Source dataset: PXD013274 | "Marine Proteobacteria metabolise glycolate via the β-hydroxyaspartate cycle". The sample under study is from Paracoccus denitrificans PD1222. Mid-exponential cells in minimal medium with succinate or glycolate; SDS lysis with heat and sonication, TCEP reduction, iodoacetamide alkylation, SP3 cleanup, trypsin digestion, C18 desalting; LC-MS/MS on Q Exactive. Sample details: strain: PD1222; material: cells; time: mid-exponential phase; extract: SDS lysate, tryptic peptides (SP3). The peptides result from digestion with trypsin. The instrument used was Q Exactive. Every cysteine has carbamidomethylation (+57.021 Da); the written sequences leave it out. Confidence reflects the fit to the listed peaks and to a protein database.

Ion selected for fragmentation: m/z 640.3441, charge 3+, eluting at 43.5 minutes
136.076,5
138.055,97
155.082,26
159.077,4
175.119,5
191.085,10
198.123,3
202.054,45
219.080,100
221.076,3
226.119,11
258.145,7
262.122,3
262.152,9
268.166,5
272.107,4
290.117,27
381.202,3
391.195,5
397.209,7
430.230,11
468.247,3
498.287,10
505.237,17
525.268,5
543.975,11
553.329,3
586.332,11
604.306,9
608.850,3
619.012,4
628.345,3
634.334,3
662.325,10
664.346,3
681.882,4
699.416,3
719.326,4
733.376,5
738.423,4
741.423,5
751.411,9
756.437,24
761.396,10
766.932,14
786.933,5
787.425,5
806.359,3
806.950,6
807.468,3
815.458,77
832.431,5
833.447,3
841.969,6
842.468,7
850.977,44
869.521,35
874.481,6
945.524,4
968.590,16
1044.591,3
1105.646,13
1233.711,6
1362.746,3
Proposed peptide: AM[Oxidation]APGLEQHVIGIRPGEK
Est. probability: 0.99
Molecular formula: C83H139N25O25S
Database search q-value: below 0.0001
From protein: Polysaccharide biosynthesis protein CapD (Pden_0093, A1AY66)
Protein positions: 239-256
Observed mass: 1918.010 Da
Stretches of unproven order: A1-M2, P15-K18
Marked peaks: b2-CH4SO 155.082, a2 191.085, b2 219.080, b3-CH4SO 226.119, y2-H2O 258.145, a3 262.122, int(PGL) 268.166, b3-H2O 272.107, b3 290.117, int(PGLE) 397.209, y4 430.230, int(PGLEQ) 525.268, y15 3+ 543.975, y10 2+ 553.329, y5 586.332, y11-NH3 2+ 608.850, precursor-CH4SO 3+ 619.012, int(PGLEQH) 662.325, y12 2+ 681.882, y6 699.416, y13 2+ 738.423, y7 756.437, y14 2+ 766.932, y15-NH3 2+ 806.950, y15 2+ 815.458, y16-H2O 2+ 841.969, y16-NH3 2+ 842.468, y16 2+ 850.977, y8 869.521, y9 968.590, y10 1105.646, y11 1233.711, y12 1362.746